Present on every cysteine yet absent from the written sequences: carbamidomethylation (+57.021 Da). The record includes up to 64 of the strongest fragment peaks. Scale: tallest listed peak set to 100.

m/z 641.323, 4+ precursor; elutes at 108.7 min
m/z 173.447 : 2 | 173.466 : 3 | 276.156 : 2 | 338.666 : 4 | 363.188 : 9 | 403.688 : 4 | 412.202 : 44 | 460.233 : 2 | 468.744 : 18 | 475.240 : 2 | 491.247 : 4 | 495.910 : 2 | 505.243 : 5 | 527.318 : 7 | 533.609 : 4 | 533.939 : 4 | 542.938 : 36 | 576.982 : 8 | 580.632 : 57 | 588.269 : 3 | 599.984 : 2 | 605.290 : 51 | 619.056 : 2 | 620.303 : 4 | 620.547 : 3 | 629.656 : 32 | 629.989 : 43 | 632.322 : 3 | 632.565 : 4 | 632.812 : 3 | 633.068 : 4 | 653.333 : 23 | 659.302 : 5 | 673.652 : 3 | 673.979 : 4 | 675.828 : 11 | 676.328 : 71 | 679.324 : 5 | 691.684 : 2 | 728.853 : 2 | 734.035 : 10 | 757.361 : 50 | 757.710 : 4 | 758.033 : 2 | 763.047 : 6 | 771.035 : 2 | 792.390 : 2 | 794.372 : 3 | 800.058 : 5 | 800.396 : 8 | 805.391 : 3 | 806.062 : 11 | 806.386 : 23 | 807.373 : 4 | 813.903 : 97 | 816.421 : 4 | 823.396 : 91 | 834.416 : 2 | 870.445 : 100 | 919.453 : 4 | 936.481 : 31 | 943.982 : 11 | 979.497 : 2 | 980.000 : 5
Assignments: y2+ at 276.16; y3+ at 363.19; y4+ at 491.25; y5+ at 605.29; y6+ at 676.33; y6++ at 338.67; y7+ at 823.40; y7++ at 412.20; y8+ at 936.48; y8++ at 468.74; y17+++ at 679.32; b5+ at 527.32; b12++ at 675.83; b13++ at 757.36; b13+++ at 505.24; b14++ at 813.90; b14+++ at 542.94; b15++ at 870.45; b15+++ at 580.63; b16++ at 943.98; b16+++ at 629.66; b17++ at 979.50; b17+++ at 653.33; b19+++ at 734.04; b20+++ at 763.05; b21+++ at 806.06; y5-NH3+ at 588.27; y6-NH3+ at 659.30; y7-H2O+ at 805.39; y7-NH3++ at 403.69; y8-NH3+ at 919.45; y8-NH3++ at 460.23; b16+++ 13C at 629.99; b17++ 13C at 980.00
Matches:
1. AVLKDPNDHTVCYLLFANQSEK (very high, 99%)
Calculated monoisotopic mass: 2561.2584 Da; Share of listed intensity explained: 88%; Bond coverage: 11 of 21; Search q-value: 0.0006; Protein: NADH-cytochrome b5 reductase 3 (Cyb5r3, Q9DCN2); Protein's organism: Mus musculus; Stretches of unproven order: A1-D5, P6-C12

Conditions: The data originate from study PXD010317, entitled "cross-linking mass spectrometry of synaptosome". Sample: Mus musculus. Sample conditions: run type: fraction series; strain: C57BL/6; material: cerebellum; extract: synaptosome fraction; treatment: DSSO cross-linking; fraction: SCX fraction 18. Protease for the digest: trypsin. Acquisition: CID on LTQ Orbitrap Elite.